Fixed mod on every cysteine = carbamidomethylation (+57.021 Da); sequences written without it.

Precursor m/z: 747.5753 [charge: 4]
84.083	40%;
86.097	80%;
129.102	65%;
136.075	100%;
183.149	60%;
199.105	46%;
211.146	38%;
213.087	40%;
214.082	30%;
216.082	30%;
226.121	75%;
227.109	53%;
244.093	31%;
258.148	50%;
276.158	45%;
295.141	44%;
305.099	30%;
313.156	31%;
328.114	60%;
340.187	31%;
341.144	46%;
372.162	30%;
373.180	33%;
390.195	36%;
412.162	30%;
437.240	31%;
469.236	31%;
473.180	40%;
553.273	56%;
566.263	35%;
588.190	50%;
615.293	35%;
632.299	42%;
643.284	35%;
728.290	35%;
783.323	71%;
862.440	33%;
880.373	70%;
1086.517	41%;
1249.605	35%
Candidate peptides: {"DTPQSCGLPPIEEYKNDYPDDYNEK": "weak"}
Neutral mass: 2986.272 Da
Ion assignments:
84.083	40% (unassigned);
86.097	80% (imm(L/I));
129.102	65% (y1-H2O);
136.075	100% (imm(Y));
183.149	60% (unassigned);
199.105	46% (unassigned);
211.146	38% (unassigned);
213.087	40% (unassigned);
214.082	30% (unassigned);
216.082	30% (unassigned);
226.121	75% (unassigned);
227.109	53% (unassigned);
244.093	31% (unassigned);
258.148	50% (y2-H2O);
276.158	45% (y2);
295.141	44% (internal PQS-H2O);
305.099	30% (unassigned);
313.156	31% (internal PQS);
328.114	60% (unassigned);
340.187	31% (internal PIE);
341.144	46% (unassigned);
372.162	30% (unassigned);
373.180	33% (y3-NH3);
390.195	36% (y3);
412.162	30% (unassigned);
437.240	31% (unassigned);
469.236	31% (internal PIEE);
473.180	40% (unassigned);
553.273	56% (y4);
566.263	35% (unassigned);
588.190	50% (unassigned);
615.293	35% (unassigned);
632.299	42% (internal PIEEY);
643.284	35% (unassigned);
728.290	35% (unassigned);
783.323	71% (y6);
862.440	33% (unassigned);
880.373	70% (y7);
1086.517	41% (unassigned);
1249.605	35% (unassigned)

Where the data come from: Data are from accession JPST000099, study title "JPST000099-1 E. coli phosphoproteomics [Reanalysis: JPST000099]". The biological material was derived from Escherichia coli. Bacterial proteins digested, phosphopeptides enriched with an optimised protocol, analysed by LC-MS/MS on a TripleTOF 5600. Protein cleavage by trypsin. Acquired on TripleTOF 5600.